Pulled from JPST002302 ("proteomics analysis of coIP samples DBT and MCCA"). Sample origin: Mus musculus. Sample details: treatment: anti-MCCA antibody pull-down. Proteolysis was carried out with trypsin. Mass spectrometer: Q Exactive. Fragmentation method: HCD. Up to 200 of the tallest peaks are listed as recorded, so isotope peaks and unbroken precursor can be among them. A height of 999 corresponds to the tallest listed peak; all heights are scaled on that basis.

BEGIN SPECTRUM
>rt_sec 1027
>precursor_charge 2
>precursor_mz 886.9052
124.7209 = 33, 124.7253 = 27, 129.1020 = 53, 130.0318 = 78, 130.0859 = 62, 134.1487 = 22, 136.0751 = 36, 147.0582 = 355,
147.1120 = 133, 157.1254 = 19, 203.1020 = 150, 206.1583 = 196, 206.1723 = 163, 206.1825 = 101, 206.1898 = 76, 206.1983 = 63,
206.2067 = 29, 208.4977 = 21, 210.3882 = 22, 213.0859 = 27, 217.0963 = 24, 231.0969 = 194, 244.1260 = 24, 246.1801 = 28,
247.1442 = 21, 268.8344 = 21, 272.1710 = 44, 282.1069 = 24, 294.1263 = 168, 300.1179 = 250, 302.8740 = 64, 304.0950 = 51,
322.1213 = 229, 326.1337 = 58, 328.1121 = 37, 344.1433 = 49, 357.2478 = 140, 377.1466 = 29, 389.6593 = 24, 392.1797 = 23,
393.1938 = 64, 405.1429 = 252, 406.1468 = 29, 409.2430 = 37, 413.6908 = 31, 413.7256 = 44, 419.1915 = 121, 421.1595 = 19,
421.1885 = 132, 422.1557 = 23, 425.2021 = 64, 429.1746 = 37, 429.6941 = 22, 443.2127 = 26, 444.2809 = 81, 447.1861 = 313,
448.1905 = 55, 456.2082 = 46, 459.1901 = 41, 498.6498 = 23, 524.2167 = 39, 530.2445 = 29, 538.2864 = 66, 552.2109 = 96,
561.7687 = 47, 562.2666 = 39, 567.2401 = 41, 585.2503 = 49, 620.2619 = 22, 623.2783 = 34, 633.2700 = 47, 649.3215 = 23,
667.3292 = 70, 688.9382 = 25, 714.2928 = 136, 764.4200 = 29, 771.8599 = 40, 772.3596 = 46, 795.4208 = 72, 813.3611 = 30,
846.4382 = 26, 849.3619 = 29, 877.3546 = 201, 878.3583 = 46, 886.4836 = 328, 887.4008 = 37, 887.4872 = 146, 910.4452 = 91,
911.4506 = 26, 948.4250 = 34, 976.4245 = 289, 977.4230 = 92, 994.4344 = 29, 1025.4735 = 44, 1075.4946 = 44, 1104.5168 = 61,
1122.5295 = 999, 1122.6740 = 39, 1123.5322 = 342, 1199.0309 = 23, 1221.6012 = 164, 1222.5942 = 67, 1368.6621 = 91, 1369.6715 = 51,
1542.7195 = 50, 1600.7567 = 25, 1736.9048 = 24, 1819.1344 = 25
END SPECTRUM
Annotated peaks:
129.1020  y1-H2O
130.0859  y1-NH3
136.0751  immonium Y
147.1120  y1
203.1020  a2
213.0859  b2-H2O
231.0969  b2
246.1801  y2
328.1121  int PDD
377.1466  a3
392.1797  int EYV
405.1429  b3
406.1468  b3 iso1
409.2430  y3
421.1885  int C[+71.0371]FV
422.1557  int EEY
456.2082  int PDDK
524.2167  a4
538.2864  y4
552.2109  b4
561.7687  y9²⁺
562.2666  y9²⁺ iso1
585.2503  int PDDKE
633.2700  b5-H2O
649.3215  y5-H2O
667.3292  y5
714.2928  int PDDKEE
771.8599  y12²⁺
772.3596  y12²⁺ iso1
795.4208  y6
910.4452  y7
911.4506  y7 iso1
1025.4735  y8
1104.5168  y9-H2O
1122.5295  y9
1123.5322  y9 iso1
1221.6012  y10
1222.5942  y10 iso1
1368.6621  y11
1369.6715  y11 iso1
1542.7195  y12
ID: TEC[+71.0371]FVPDDKEEYVK (highly likely)
Calculated mass: 1771.7975 Da
Matched intensity: 45%
Bonds covered: 12 of 13
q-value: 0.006
Protein: Myosin-6 (Myh6, Q02566)
Precursor neutral mass: 1771.796 Da